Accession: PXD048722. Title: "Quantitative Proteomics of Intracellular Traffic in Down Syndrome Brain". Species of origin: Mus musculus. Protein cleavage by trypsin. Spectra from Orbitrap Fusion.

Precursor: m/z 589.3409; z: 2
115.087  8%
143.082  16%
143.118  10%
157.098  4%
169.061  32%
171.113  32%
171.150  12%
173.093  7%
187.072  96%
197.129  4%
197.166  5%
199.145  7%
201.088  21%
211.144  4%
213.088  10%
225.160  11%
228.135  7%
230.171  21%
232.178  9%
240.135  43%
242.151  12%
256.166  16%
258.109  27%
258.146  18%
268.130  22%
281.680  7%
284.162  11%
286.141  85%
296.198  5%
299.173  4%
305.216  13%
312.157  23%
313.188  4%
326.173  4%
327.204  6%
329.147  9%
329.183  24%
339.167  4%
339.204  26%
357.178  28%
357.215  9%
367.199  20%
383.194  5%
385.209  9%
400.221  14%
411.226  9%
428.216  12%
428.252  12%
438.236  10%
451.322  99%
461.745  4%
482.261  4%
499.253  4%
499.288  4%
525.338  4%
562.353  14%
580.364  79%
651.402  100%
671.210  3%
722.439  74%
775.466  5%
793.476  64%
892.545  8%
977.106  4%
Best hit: EGVVAAAEK[TMTpro]
Estimated probability: 99%
Mods: a TMTpro tag on K9
Chemical formula: C45[13C]7H89N11[15N]2O17
Explained intensity: 72%
Backbone bonds with an ion: 7 of 8
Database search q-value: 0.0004
Neutral mass: 1176.667 Da
Residues the ladder does not order: E1-G2
Marked peaks: 115.09 (int. AA-28) | 143.08 (int. AA) | 143.12 (int. VA-28) | 157.10 (int. GV) | 169.06 (b2-18) | 171.11 (int. VA) | 171.15 (int. VV-28) | 173.09 (int. AE-28) | 187.07 (b2) | 199.15 (int. VV) | 201.09 (int. AE) | 242.15 (int. VAA) | 256.17 (int. GVV) | 258.15 (a3) | 268.13 (b3-18) | 286.14 (b3) | 305.22 (tag ion) | 313.19 (int. VAAA) | 327.20 (int. GVVA) | 357.22 (a4) | 367.20 (b4-18) | 385.21 (b4) | 438.24 (b5-18) | 451.32 (y1) | 562.35 (y2-18) | 580.36 (y2) | 651.40 (y3) | 722.44 (y4) | 775.47 (y5-18) | 793.48 (y5) | 892.55 (y6)